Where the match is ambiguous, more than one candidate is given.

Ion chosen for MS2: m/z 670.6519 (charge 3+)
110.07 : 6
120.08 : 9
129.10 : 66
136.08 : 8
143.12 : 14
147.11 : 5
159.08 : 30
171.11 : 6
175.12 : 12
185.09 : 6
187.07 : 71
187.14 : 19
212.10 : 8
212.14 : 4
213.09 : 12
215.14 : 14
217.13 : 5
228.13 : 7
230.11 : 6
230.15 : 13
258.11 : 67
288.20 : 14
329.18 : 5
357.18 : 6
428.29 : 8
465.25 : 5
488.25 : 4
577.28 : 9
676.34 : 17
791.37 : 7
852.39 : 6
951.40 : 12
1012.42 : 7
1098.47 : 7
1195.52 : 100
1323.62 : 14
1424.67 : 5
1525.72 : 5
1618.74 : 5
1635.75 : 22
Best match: DAAVQTTKPFC[Carbamidomethyl]DVC[Carbamidomethyl]EIR
How sure: 99%
Next best: none
Modifications: carbamidomethylation on C11 and carbamidomethylation on C14 | Molecular formula: C84H136N24O29S2 | Theoretical neutral mass: 2008.9346 Da | Error: -0.4 ppm | Cleavages seen: 14 of 16 | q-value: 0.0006 | Observed mass: 2008.934 Da
Fragment matches:
  175.12 y1
  288.20 y2
  577.28 y4
  676.34 y5
  791.37 y6
  951.40 y7
  1098.47 y8
  1195.52 y9
  1323.62 y10
  1424.67 y11
  1525.72 y12
  187.07 b2
  258.11 b3
  357.18 b4
  1635.75 y13-H2O
  159.08 a2
  230.11 a3
  329.18 a4
  143.12 internal AV-CO
  171.11 internal AV
  212.14 internal TK-H2O
  228.13 internal VQ
  230.15 internal TK
  120.08 imm F

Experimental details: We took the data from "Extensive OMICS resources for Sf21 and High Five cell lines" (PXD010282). The study covers Spodoptera frugiperda and Trichoplusia ni. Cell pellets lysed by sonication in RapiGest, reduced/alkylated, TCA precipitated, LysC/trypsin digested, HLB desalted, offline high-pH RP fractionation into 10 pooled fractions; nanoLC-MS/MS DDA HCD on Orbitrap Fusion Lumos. Recorded for this sample: strain: Sf21; material: cells; extract: tryptic peptides, high pH reversed-phase prefractionated; method: MaxQuant Andromeda peak list, HCD FTMS. Digested with trypsin. Note that fragments of known charge are reported as if singly charged.